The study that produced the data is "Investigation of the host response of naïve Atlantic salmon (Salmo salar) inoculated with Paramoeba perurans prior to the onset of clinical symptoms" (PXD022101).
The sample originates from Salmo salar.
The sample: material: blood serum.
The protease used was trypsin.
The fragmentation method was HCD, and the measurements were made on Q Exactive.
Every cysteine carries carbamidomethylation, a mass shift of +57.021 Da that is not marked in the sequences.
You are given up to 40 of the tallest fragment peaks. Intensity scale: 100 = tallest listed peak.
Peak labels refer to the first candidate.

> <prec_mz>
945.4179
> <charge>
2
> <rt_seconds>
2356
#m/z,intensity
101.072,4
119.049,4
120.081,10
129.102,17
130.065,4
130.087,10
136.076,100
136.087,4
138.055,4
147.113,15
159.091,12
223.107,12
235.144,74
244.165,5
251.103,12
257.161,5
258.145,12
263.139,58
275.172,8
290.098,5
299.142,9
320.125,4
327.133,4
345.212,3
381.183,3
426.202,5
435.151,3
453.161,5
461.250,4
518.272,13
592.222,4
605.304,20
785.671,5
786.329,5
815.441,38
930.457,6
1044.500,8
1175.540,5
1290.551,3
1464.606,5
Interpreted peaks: y1 +K 147.11, y2 +Q 275.17, y3 +W 461.25, y4 +G 518.27, y5 +S 605.30, y7 +PL 815.44, y9 +ND 1044.50, y10 +M 1175.54, b2 +VY 263.14, b3 +Y 426.20, y1-H2O 129.10, y1-NH3 130.09, y2-H2O 257.16, y2-NH3 258.15, a2 235.14, int YS-CO 223.11, int YS 251.10, int SSD 290.10, int YY 327.13, int YSSD 453.16, immonium Q 101.07, immonium Y 136.08, immonium W 159.09
Call: VYYSSDMNDPLSGWQK (0.99)
Molecular formula: C84H120N20O28S; Theoretical neutral mass: 1888.8302 Da; Error: -4.7 ppm; Matched intensity: 85%; Protein: Receptor-type tyrosine-protein phosphatase F (LOC106569653, A0ABM3CV27); Taxon: Salmo salar; Residues whose order the peaks leave open: V1-Y2, S4-D6, N8-D9, P10-L11